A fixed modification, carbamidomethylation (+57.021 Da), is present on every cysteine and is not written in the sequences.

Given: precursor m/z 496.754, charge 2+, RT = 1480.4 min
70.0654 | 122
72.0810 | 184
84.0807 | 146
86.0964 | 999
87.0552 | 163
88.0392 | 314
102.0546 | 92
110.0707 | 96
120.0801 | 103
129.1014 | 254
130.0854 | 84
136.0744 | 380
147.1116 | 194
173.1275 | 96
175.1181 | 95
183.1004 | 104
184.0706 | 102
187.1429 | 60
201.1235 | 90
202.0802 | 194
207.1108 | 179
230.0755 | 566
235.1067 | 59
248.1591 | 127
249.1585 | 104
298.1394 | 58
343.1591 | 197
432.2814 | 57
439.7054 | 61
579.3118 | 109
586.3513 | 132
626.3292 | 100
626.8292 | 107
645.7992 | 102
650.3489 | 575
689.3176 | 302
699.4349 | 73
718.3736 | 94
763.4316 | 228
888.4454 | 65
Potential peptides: {"NDIAM[+15.9949]AITK": "99%"}
Monoisotopic mass: 991.5008 Da | Share of listed intensity explained: 62% | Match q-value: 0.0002 | Source protein: Nuclear transcription factor Y subunit gamma (NFYC, Q13952) | Measured neutral mass: 991.493 Da
Peak annotations:
70.0654 | 122 [?]
72.0810 | 184 [?]
84.0807 | 146 [immonium K-NH3]
86.0964 | 999 [immonium L/I]
87.0552 | 163 [a1]
88.0392 | 314 [immonium D]
102.0546 | 92 [?]
110.0707 | 96 [?]
120.0801 | 103 [?]
129.1014 | 254 [y1-H2O]
130.0854 | 84 [y1-NH3]
136.0744 | 380 [?]
147.1116 | 194 [y1]
173.1275 | 96 [?]
175.1181 | 95 [?]
183.1004 | 104 [?]
184.0706 | 102 [?]
187.1429 | 60 [?]
201.1235 | 90 [?]
202.0802 | 194 [a2]
207.1108 | 179 [?]
230.0755 | 566 [b2]
235.1067 | 59 [?]
248.1591 | 127 [y2]
249.1585 | 104 [?]
298.1394 | 58 [?]
343.1591 | 197 [b3]
432.2814 | 57 [y4]
439.7054 | 61 [?]
579.3118 | 109 [y5]
586.3513 | 132 [y6-CH4SO]
626.3292 | 100 [?]
626.8292 | 107 [?]
645.7992 | 102 [?]
650.3489 | 575 [y6]
689.3176 | 302 [?]
699.4349 | 73 [y7-CH4SO]
718.3736 | 94 [?]
763.4316 | 228 [y7]
888.4454 | 65 [?]

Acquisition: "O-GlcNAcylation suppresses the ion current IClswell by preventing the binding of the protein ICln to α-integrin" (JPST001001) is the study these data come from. The sample under study is from Homo sapiens. The digest was prepared with trypsin. Acquired on Q Exactive.